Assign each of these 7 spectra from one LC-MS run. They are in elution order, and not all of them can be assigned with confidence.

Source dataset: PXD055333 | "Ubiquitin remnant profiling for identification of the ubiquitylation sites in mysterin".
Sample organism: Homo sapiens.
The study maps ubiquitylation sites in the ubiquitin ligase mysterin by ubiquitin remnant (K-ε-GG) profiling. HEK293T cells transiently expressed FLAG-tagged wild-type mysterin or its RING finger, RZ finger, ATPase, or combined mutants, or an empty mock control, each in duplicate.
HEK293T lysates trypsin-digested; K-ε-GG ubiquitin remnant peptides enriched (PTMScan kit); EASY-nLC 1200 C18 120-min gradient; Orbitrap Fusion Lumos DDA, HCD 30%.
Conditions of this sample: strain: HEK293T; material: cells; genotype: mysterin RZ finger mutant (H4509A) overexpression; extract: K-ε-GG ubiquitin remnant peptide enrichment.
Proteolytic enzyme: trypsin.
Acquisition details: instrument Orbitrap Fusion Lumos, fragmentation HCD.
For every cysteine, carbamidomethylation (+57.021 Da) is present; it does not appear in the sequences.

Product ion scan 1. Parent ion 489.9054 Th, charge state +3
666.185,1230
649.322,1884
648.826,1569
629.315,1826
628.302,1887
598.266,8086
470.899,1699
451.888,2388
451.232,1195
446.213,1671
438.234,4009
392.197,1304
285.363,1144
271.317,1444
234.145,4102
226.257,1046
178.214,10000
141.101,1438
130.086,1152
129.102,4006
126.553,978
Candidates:
1. GNKQEAK[GG]CGFSK 0.85
Modifications: a diglycine remnant of ubiquitin on K7
Formula: C60H98N20O21S
Matched intensity: 53%
Measured neutral mass: 1466.694 Da
Identified fragments:
666.185,1230 unknown
649.322,1884 y10²⁺ 13C
648.826,1569 y10²⁺
629.315,1826 unknown
628.302,1887 b6
598.266,8086 y5
470.899,1699 y11³⁺
451.888,2388 unknown
451.232,1195 unknown
446.213,1671 unknown
438.234,4009 y4
392.197,1304 unknown
285.363,1144 unknown
271.317,1444 unknown
234.145,4102 y2
226.257,1046 unknown
178.214,10000 unknown
141.101,1438 unknown
130.086,1152 y1-NH3
129.102,4006 y1-H2O
126.553,978 unknown

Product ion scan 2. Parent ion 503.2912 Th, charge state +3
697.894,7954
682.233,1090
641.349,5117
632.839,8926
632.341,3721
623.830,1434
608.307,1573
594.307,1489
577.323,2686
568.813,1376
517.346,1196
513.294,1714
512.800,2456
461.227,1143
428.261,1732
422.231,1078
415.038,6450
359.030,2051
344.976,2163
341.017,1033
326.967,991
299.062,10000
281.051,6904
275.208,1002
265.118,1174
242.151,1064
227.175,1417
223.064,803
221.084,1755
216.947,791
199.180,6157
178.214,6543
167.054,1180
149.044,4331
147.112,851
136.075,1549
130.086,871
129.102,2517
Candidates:
1. ILQEHEQIK[GG]KK 0.90
2. ILQEHEQIKK[GG]K 0.10
The fragments leave the site open.
Modifications: a diglycine remnant of ubiquitin on K9
Formula: C66H114N20O20
Matched intensity: 45%
Measured neutral mass: 1506.852 Da
Identified fragments under the best match:
697.894,7954 y10²⁺
682.233,1090 unknown
641.349,5117 y9²⁺
632.839,8926 y9-NH3²⁺
632.341,3721 y9-H2O²⁺
623.830,1434 unknown
608.307,1573 unknown
594.307,1489 unknown
577.323,2686 y8²⁺
568.813,1376 y8-NH3²⁺
517.346,1196 y3
513.294,1714 unknown
512.800,2456 y7²⁺
461.227,1143 unknown
428.261,1732 unknown
422.231,1078 unknown
415.038,6450 unknown
359.030,2051 unknown
344.976,2163 unknown
341.017,1033 unknown
326.967,991 unknown
299.062,10000 unknown
281.051,6904 unknown
275.208,1002 y2
265.118,1174 unknown
242.151,1064 int(LQ)
227.175,1417 b2
223.064,803 unknown
221.084,1755 unknown
216.947,791 unknown
199.180,6157 a2
178.214,6543 unknown
167.054,1180 unknown
149.044,4331 unknown
147.112,851 y1
136.075,1549 unknown
130.086,871 y1-NH3
129.102,2517 y1-H2O

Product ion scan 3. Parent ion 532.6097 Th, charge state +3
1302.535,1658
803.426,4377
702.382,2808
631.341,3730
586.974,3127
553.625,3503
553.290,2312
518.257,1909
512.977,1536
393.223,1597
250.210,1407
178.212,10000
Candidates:
1. GQEHVK[GG]TALENQK 0.90
Modifications: a diglycine remnant of ubiquitin on K6
Formula: C66H110N22O24
Matched intensity: 34%
Measured neutral mass: 1594.807 Da
Identified fragments:
1302.535,1658 unknown
803.426,4377 y7
702.382,2808 y6
631.341,3730 y5
586.974,3127 unknown
553.625,3503 unknown
553.290,2312 unknown
518.257,1909 y4
512.977,1536 unknown
393.223,1597 unknown
250.210,1407 unknown
178.212,10000 unknown

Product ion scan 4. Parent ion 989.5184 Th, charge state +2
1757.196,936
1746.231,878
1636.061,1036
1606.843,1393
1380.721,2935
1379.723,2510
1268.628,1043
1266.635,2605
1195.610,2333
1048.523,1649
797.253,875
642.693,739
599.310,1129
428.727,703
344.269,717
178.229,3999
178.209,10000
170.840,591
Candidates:
1. K[GG]ENIIAFEEIIEPYR 0.90
Modifications: a diglycine remnant of ubiquitin on K1
Formula: C90H140N22O28
Matched intensity: 40%
Measured neutral mass: 1977.022 Da
Identified fragments:
1757.196,936 unknown
1746.231,878 unknown
1636.061,1036 unknown
1606.843,1393 y13
1380.721,2935 y11 13C
1379.723,2510 y11
1268.628,1043 unknown
1266.635,2605 y10
1195.610,2333 y9
1048.523,1649 y8
797.253,875 unknown
642.693,739 unknown
599.310,1129 b4
428.727,703 unknown
344.269,717 unknown
178.229,3999 unknown
178.209,10000 unknown
170.840,591 unknown

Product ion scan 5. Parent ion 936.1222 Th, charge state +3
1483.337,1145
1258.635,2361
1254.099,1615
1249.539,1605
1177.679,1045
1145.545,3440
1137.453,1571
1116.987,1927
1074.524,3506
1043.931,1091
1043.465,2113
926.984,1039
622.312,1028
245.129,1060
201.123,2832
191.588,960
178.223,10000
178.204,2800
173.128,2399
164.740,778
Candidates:
1. TVVPCDFGLSTEEILAADDK[GG]ELNR 0.60
Measured neutral mass: 2805.345 Da
Identified fragments:
1483.337,1145 unknown
1258.635,2361 y10
1254.099,1615 y21²⁺
1249.539,1605 unknown
1177.679,1045 unknown
1145.545,3440 y9
1137.453,1571 unknown
1116.987,1927 unknown
1074.524,3506 y8
1043.931,1091 unknown
1043.465,2113 unknown
926.984,1039 unknown
622.312,1028 unknown
245.129,1060 unknown
201.123,2832 b2
191.588,960 unknown
178.223,10000 unknown
178.204,2800 unknown
173.128,2399 a2
164.740,778 unknown

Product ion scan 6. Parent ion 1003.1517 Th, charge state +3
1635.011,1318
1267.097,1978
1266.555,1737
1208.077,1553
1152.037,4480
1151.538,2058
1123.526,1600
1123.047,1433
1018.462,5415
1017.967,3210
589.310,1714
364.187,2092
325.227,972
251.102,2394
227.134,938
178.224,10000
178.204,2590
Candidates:
1. SYILTQGPLPNTCCHFWLMVWQQK 0.90
Modifications: only the fixed ones
Formula: C138H203N35O35S3
Matched intensity: 50%
Measured neutral mass: 3006.433 Da
Identified fragments:
1635.011,1318 unknown
1267.097,1978 unknown
1266.555,1737 unknown
1208.077,1553 unknown
1152.037,4480 b19-NH3²⁺
1151.538,2058 y18²⁺
1123.526,1600 unknown
1123.047,1433 y17²⁺
1018.462,5415 y15²⁺ 13C
1017.967,3210 y15²⁺
589.310,1714 y4
364.187,2092 b3
325.227,972 unknown
251.102,2394 b2
227.134,938 unknown
178.224,10000 unknown
178.204,2590 unknown

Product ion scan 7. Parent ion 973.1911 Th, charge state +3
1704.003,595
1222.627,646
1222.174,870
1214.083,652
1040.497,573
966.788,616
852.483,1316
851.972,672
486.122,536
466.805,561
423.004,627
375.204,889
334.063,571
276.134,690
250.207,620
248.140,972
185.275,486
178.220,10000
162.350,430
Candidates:
1. QFVTPADVVSGNPK[GG]LNLAFVANLFNK 0.45
2. QFVTPADVVSGNPKLNLAFVANLFNK[GG] 0.10
The fragments leave the site open.
Measured neutral mass: 2916.551 Da
Identified fragments under the best match:
1704.003,595 unknown
1222.627,646 unknown
1222.174,870 unknown
1214.083,652 unknown
1040.497,573 unknown
966.788,616 unknown
852.483,1316 unknown
851.972,672 y14²⁺
486.122,536 unknown
466.805,561 unknown
423.004,627 unknown
375.204,889 b3
334.063,571 unknown
276.134,690 b2
250.207,620 unknown
248.140,972 a2
185.275,486 unknown
178.220,10000 unknown
162.350,430 unknown